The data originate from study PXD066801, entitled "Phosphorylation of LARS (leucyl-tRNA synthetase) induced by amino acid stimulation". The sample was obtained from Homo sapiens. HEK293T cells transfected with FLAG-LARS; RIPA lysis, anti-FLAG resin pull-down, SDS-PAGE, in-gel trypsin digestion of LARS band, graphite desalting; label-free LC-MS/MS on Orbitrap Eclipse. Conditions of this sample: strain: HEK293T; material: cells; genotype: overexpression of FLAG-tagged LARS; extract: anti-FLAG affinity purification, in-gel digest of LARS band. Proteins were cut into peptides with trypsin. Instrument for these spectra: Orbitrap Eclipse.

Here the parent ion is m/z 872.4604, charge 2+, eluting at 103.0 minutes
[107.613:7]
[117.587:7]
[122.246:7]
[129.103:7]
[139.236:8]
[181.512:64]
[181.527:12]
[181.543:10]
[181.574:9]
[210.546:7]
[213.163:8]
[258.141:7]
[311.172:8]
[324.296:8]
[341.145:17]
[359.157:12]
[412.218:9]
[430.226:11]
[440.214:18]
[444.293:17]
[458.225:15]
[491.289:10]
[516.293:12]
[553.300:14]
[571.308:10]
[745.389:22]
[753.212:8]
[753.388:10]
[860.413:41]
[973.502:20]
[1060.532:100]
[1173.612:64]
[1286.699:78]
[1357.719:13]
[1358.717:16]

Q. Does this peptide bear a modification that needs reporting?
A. No reportable modification.

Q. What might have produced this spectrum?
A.
#1 EATGVLLSIDGEDGIVR: 0.99

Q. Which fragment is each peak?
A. 341.15 -> b4-H2O, 359.16 -> b4, 440.21 -> b5-H2O, 444.29 -> y4, 458.23 -> b5, 553.30 -> b6-H2O, 571.31 -> b6, 745.39 -> y7, 860.41 -> y8, 973.50 -> y9, 1060.53 -> y10, 1173.61 -> y11, 1286.70 -> y12

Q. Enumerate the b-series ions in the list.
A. b4, b5 and b6.

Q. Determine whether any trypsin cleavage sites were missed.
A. None were missed.

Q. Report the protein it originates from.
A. Transcription elongation factor SPT5 (SUPT5H, O00267), residues 1050 to 1066.

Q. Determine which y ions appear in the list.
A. y4, y7, y8, y9, y10, y11 and y12.